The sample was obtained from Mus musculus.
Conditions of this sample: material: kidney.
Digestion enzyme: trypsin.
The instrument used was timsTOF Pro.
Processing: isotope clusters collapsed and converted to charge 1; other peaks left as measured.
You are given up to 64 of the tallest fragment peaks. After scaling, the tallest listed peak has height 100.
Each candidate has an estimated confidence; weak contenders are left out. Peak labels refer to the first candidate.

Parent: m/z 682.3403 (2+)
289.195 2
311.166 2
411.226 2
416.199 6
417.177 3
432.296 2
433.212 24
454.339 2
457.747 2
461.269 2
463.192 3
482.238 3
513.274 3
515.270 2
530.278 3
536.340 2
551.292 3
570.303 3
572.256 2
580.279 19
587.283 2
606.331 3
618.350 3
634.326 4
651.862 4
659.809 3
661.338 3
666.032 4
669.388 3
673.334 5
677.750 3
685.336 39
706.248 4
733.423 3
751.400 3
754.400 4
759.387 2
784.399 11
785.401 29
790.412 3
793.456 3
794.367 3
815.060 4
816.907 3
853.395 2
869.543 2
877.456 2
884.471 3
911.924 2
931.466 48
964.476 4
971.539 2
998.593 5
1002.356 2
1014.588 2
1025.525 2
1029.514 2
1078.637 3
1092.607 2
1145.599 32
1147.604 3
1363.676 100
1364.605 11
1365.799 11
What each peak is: 417.177 = internal DGLM; 433.212 = b3; 570.303 = y5; 580.279 = b4; 661.338 = b5-H2O; 673.334 = precursor-H2O(2+); 685.336 = y6; 784.399 = y7; 794.367 = b6; 931.466 = y8; 964.476 = b8; 1145.599 = y9; 1363.676 = precursor
Top hit: SMK[hydroxyisobutyryl]FVDGLMIH
Reliability: probable, 90%
Mods: hydroxyisobutyrylation on K3 | Elemental formula: C61H98N14O17S2 | Share of listed intensity explained: 61% | Bond coverage: 6 of 10 | Taxon: Mus musculus | Neutral mass: 1362.666 Da | Residues whose order the peaks leave open: S1-M2, G7-L8, M9-H11